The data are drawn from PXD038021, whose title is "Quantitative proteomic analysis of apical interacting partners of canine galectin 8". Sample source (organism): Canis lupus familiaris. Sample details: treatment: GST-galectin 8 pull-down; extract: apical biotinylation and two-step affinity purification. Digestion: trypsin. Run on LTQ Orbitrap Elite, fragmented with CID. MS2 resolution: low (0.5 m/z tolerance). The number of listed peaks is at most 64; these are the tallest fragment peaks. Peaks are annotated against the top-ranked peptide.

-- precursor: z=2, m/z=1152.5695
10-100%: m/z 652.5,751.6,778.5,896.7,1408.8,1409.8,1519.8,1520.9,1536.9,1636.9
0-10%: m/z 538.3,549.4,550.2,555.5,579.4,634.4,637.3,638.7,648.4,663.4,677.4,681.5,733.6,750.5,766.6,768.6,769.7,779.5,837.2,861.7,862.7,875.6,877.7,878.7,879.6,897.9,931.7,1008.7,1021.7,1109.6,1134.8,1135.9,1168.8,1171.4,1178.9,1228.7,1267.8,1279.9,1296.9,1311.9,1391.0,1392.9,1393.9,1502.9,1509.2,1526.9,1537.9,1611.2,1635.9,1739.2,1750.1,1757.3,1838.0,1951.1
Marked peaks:
y4: 549.4
y5: 677.4
y6: 778.5
y7: 877.7
y8: 1008.7
y9: 1109.6
y12: 1408.8
y13: 1536.9
y14: 1635.9
y15^2: 875.6
b6: 555.5
b8: 768.6
b9: 896.7
b13: 1296.9
b15: 1526.9
y13-NH3: 1519.8
b7-NH3: 652.5
b8-H2O: 750.5
b8-NH3: 751.6
b13-NH3: 1279.9
y6 isotope: 779.5
b9 isotope: 897.9
y12 isotope: 1409.8
y13-NH3 isotope: 1520.9
y13 isotope: 1537.9
Call: GALILSNVQPSDTMVTQC(+57.02)E(+14.02)AR - 0.70 or GALILSNVQPSDTMVTQC(+57.02)EAR(+14.02) - 0.15 or something unlisted - 0.15
Protein match: Neural cell adhesion molecule L1 (L1CAM, A0A8P0TCY1)
Measured neutral mass: 2303.124 Da